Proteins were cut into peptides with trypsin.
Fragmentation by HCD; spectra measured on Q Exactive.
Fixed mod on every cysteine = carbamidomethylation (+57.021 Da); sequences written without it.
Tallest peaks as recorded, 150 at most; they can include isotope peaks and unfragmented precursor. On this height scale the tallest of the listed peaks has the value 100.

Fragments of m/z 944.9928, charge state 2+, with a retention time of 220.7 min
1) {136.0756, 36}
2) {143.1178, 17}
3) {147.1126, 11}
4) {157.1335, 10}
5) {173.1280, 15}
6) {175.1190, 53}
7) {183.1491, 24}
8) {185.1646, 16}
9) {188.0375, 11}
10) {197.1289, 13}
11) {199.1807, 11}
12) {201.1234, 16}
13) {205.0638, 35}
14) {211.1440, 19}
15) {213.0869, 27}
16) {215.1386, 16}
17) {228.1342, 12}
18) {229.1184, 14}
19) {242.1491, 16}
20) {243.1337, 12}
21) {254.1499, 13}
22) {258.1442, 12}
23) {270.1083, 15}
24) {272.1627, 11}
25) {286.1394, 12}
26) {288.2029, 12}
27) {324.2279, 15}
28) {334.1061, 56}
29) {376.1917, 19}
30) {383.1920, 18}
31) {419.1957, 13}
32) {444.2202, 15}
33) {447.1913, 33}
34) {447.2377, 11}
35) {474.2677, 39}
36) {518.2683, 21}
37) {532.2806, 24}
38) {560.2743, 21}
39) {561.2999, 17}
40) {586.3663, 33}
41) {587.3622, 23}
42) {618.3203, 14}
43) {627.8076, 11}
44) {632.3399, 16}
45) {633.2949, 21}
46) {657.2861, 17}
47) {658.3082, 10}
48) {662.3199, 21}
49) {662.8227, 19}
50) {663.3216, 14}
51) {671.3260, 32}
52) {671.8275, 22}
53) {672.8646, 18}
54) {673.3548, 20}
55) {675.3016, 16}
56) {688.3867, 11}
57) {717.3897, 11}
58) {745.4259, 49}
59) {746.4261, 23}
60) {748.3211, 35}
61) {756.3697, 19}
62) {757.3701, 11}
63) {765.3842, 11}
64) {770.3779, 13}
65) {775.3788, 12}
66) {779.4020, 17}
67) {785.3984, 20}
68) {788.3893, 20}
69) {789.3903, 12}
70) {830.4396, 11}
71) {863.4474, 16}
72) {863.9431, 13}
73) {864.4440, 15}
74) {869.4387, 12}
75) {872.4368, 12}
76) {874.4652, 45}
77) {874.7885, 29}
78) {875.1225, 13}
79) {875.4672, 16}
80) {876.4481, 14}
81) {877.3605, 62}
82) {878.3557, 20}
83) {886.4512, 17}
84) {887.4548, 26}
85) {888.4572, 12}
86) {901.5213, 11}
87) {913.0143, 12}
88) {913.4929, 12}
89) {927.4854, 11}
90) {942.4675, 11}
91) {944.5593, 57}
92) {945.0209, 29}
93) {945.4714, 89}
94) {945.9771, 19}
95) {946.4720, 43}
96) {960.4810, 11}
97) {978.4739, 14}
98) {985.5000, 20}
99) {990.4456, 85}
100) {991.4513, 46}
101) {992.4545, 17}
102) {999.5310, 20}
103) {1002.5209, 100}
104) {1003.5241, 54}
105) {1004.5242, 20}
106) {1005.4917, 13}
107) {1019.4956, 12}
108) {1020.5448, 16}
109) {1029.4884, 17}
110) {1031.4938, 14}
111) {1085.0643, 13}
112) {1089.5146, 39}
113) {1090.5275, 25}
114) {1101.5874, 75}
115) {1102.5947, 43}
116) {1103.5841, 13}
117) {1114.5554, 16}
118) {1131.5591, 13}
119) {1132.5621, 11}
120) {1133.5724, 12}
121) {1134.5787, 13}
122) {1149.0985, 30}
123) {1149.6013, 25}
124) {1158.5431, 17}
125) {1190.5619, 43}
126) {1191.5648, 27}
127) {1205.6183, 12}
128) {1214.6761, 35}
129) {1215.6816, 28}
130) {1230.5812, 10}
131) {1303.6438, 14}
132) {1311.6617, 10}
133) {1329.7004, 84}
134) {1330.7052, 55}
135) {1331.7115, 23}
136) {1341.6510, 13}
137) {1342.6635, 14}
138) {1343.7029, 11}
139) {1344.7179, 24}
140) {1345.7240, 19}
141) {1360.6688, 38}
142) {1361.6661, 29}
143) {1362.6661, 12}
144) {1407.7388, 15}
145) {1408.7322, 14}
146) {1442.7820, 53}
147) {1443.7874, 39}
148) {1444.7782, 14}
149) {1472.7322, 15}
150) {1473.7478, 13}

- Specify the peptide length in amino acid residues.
  17 residues long.

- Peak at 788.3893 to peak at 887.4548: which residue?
  The interval measures 99.0655 and matches valine (V), residue mass 99.0684.

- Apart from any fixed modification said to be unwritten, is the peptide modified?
  Yes. Reportable: oxidation on M2.

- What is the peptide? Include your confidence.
  GM[Oxidation]ELLDLVQEGTLGLER (good)

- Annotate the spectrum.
  y1 = 175.12 | y4 = 474.27 | y7 = 745.43 | y8 = 874.47 | y9 = 1002.52 | y10 = 1101.59 | y11 = 1214.68 | y12 = 1329.70 | y13 = 1442.78 | b2 = 205.06 | b3 = 334.11 | b4 = 447.19 | b5 = 560.27 | b6 = 675.30 | b7 = 788.39 | b8 = 887.45 | b14 = 1472.73 | y9-NH3 = 985.50 | b3-CH4SO = 270.11 | b4-CH4SO = 383.19 | b6-H2O = 657.29 | b7-H2O = 770.38 | b8-H2O = 869.44 | b14-CH4SO = 1408.73 | a4 = 419.20 | a5 = 532.28 | int. GTL-H2O = 254.15 | int. GTL = 272.16 | y7 M+1 = 746.43 | b7 M+1 = 789.39 | y8 M+1 = 875.47 | b8 M+1 = 888.46 | y9 M+1 = 1003.52 | y9 M+2 = 1004.52 | y10 M+1 = 1102.59 | y11 M+1 = 1215.68 | y12 M+1 = 1330.71 | y12 M+2 = 1331.71 | y13 M+1 = 1443.79 | y13 M+2 = 1444.78 | b14 M+1 = 1473.75

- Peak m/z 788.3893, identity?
  The peak at m/z 788.3893 is assigned to b7, which represents the first 7 residues (GMELLDL), charge 1+.